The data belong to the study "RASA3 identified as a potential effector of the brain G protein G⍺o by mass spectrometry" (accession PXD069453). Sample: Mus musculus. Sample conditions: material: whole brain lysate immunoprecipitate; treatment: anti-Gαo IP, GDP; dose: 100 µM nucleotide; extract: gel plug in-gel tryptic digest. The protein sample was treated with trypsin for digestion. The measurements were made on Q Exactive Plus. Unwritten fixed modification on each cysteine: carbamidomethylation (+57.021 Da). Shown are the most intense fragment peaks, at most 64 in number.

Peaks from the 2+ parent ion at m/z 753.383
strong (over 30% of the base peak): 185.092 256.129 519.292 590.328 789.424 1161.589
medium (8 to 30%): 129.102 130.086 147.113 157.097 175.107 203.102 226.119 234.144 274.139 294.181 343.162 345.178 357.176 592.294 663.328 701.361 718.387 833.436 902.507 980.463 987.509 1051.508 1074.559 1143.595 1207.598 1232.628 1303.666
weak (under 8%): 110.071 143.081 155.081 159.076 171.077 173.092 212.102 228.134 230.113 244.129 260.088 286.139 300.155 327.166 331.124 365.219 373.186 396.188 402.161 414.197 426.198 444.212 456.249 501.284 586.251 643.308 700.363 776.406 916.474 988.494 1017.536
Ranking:
1) TTAASGDLAQAPGAFK (prob. 0.99)
Molecular formula: C65H104N18O23
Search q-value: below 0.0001
Source protein: Microtubule-associated protein 2 (Map2, P20357)
Location: 1511-1526
Species: Mus musculus
Precursor neutral mass: 1504.751 Da
Order not shown by the fragments: P12-G13
Interpreted peaks: 519.292 y5; 256.129 b3-H2O; 185.092 b2-H2O; 590.328 y6; 789.424 y8; 1161.589 y12; 274.139 b3; 1074.559 y11; 130.086 y1-NH3; 718.387 y7; 902.507 y9; 203.102 b2; 175.107 a2; 129.102 y1-H2O; 294.181 y2; 1232.628 y13; 1303.666 y14; 226.119 internal-APG; 147.113 y1; 701.361 y7-NH3; 345.178 b4; 1017.536 y10; 260.088 internal-SGD; 373.186 internal-PGAF; 331.124 internal-ASGD; 414.197 b5-H2O; 159.076 internal-AS; 143.081 internal-AA; 173.092 internal-TA; 230.113 internal-AAS; 327.166 b4-H2O; 286.139 internal-GDL; 244.129 internal-TAA; 155.081 internal-PG; 212.102 internal-AAS-H2O; 586.251 b7-H2O; 365.219 y3
Further peaks fit a co-eluting peptide: ADIGVAM[Oxidation]GIAGSDVSK, 2+, precursor 753.88. Ions: 234.144 y2; 300.155 b3; 357.176 b4; 592.294 y6; 663.328 y7; 833.436 y9; 1051.508 y11; 1207.598 y13